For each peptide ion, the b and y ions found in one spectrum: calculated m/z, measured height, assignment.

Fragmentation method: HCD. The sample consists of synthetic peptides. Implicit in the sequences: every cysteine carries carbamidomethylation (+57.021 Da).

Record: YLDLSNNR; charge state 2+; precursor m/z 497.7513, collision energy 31
<pre>
175.119  2 y1
277.155  11 b2
289.162  1 y2
302.164  1 y5++
392.182  13 b3
403.205  3 y3
416.220  1 y7++
490.237  23 y4
603.321  28 y5
718.348  100 y6
831.432  17 y7
</pre>

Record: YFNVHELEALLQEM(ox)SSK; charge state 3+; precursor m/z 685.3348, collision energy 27
<pre>
147.113  3 y1
234.145  5 y2
311.139  7 b2
321.177  7 y3
331.158  1 b5++
363.160  9 y6++
395.680  2 b6++
419.702  26 y7++
425.182  2 b3
452.222  2 b7++
468.212  15 y4
476.244  7 y8++
511.763  4 y9++
516.743  16 b8++
552.261  38 b9++
597.255  43 y5
608.803  18 b10++
661.309  16 b5
665.346  4 b11++
725.313  100 y6
729.375  3 b12++
765.877  4 y13++
790.352  10 b6
793.896  3 b13++
838.398  83 y7
872.433  19 y15++
903.436  12 b7
945.967  8 y16++
951.482  15 y8
1022.519  10 y9
1032.479  26 b8
1103.516  87 b9
1151.561  4 y10
1216.600  51 b10
1329.684  7 b11
</pre>

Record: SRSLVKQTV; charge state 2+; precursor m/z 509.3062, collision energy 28
<pre>
118.086  9 y1
219.134  53 y2
244.140  6 b2
272.166  1 b5++
331.172  3 b3
336.214  2 b6++
347.193  15 y3
400.243  63 b7++
444.257  12 b4
450.767  85 b8++
475.287  20 y4
543.325  81 b5
574.356  3 y5
671.420  100 b6
687.440  1 y6
774.472  3 y7
799.478  36 b7
900.526  1 b8
</pre>

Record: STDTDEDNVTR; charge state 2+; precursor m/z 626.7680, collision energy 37
<pre>
175.119  30 y1
189.087  58 b2
276.167  32 y2
304.114  11 b3
375.235  11 y3
405.162  4 b4
489.278  76 y4
604.305  56 y5
733.348  87 y6
848.374  85 y7
949.422  77 y8
1064.449  100 y9
1165.497  2 y10
</pre>

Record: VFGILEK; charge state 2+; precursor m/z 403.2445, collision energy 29
<pre>
147.113  21 y1
247.144  15 b2
276.155  39 y2
304.166  8 b3
353.710  4 y6++
389.239  48 y3
502.324  8 y4
559.345  100 y5
706.413  59 y6
</pre>

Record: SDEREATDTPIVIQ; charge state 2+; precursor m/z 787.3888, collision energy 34
<pre>
147.076  100 y1
203.066  2 b2
260.160  63 y2
332.109  1 b3
359.229  4 y3
395.172  1 b7++
452.686  3 b8++
488.210  4 b4
503.210  20 b9++
551.736  29 b10++
569.366  4 y5
608.278  6 b11++
617.253  3 b5
657.812  2 b12++
688.290  6 b6
789.337  5 b7
904.364  54 b8
1005.412  55 b9
1102.465  2 b10
1215.549  50 b11
1314.617  39 b12
1427.701  7 b13
</pre>

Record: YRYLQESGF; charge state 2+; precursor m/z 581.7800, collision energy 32
<pre>
166.086  100 y1
223.108  69 y2
298.663  1 b4++
310.140  14 y3
320.172  13 b2
362.692  5 b5++
427.214  2 b6++
439.182  2 y4
470.730  1 b7++
483.235  10 b3
500.248  1 y8++
567.241  2 y5
596.319  35 b4
724.378  51 b5
853.420  56 b6
940.452  35 b7
997.474  42 b8
999.489  2 y8
</pre>

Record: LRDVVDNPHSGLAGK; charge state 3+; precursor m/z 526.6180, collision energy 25
<pre>
147.113  25 y1
204.134  19 y2
270.192  5 b2
275.171  8 y3
335.188  26 y7++
349.695  3 b6++
383.714  100 y8++
385.219  5 b3
388.255  1 y4
406.717  6 b7++
440.735  55 y9++
445.277  14 y5
455.243  2 b8++
484.288  8 b4
498.249  7 y10++
523.773  37 b9++
532.309  62 y6
547.783  3 y11++
567.289  19 b10++
583.356  8 b5
595.799  13 b11++
597.317  3 y12++
652.341  26 b12++
654.831  9 y13++
669.368  22 y7
687.860  38 b13++
698.383  61 b6
716.371  42 b14++
766.421  15 y8
812.426  56 b7
880.464  3 y9
909.479  1 b8
995.490  1 y10
</pre>

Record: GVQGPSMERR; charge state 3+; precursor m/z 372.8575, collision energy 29
<pre>
157.097  35 b2
166.114  14 y2++
175.119  67 y1
331.220  18 y2
339.671  18 y5++
388.198  27 y6++
416.708  100 y7++
471.727  36 b9++
480.738  83 y8++
</pre>

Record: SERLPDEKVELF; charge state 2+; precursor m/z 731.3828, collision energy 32
<pre>
166.086  28 y1
217.082  11 b2
279.170  26 y2
373.183  29 b3
478.246  24 b8++
486.267  34 b4
527.780  54 b9++
592.301  100 b10++
648.843  56 b11++
698.347  81 b6
827.389  86 b7
955.484  71 b8
1054.553  25 b9
1183.595  22 b10
</pre>

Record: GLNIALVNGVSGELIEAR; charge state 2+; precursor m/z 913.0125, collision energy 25
<pre>
171.113  1 b2
175.119  5 y1
246.156  10 y2
285.156  22 b3
375.199  21 y3
398.240  16 b4
469.277  30 b5
488.283  9 y4
582.361  34 b6
601.367  8 y5
681.429  33 b7
730.409  2 y6
770.938  2 y15++
787.431  26 y7
795.472  8 b8
852.494  7 b9
874.463  56 y8
951.562  12 b10
973.531  14 y9
1030.553  49 y10
1038.594  8 b11
1144.596  100 y11
1224.658  2 b13
1243.664  63 y12
1337.742  4 b14
1356.748  38 y13
1427.785  33 y14
1450.826  3 b15
1540.869  2 y15
</pre>

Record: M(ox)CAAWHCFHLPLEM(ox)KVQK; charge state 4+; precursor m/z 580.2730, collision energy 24
<pre>
147.113  23 y1
275.171  6 y2
308.073  35 b2
325.189  30 y5++
374.240  9 y3
379.110  15 b3
387.147  11 b6++
406.486  8 b9+++
444.181  10 b10+++
450.148  8 b4
467.162  8 b7++
476.532  7 b11+++
494.778  100 y8++
502.335  4 y4
514.226  6 b12+++
551.320  18 y9++
561.622  25 y13+++
606.252  8 b14+++
609.226  67 b9++
619.850  13 y10++
623.648  24 y14+++
647.327  60 y15+++
649.370  14 y5
665.768  54 b10++
671.006  90 y16+++
681.974  5 b16+++
693.384  15 y11++
724.350  42 y17+++
773.399  23 y12++
778.413  38 y6
835.357  14 b13++
841.929  9 y13++
891.497  7 y7
908.875  4 b14++
988.550  16 y8
</pre>